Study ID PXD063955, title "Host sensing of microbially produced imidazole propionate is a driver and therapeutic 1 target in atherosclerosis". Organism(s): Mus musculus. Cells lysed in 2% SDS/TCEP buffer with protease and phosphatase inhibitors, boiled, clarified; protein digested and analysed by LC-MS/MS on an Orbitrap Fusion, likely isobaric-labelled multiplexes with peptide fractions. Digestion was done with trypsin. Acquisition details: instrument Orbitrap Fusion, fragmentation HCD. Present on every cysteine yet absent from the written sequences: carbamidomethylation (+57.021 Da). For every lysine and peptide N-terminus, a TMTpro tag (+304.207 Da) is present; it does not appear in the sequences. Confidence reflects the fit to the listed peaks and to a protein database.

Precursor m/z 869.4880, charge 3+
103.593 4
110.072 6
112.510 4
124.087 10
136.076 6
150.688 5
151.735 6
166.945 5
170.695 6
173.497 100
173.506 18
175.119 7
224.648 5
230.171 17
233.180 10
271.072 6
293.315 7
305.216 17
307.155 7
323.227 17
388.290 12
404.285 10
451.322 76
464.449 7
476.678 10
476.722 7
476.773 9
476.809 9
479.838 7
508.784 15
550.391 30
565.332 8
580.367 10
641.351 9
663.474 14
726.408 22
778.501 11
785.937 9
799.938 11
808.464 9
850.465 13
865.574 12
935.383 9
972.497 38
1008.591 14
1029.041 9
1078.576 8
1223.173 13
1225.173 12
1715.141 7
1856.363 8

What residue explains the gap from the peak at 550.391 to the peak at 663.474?
Spacing 113.083 -> leucine or isoleucine (L/I), residue mass 113.084.

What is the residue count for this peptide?
A total of 15 residues.

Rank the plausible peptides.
{"QKPSSAEDFTEDIVK": "99%"}

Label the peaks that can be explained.
305.216 whole tag, 451.322 y1, 550.391 y2, 663.474 y3, 726.408 b8 2+, 778.501 y4, 799.938 b9 2+, 850.465 b10 2+, 865.574 b2, 972.497 b12 2+, 1008.591 y6, 1029.041 b13 2+, 1078.576 b14 2+

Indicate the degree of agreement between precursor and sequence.
The computed m/z is 869.4880; the error is therefore 0.0 ppm.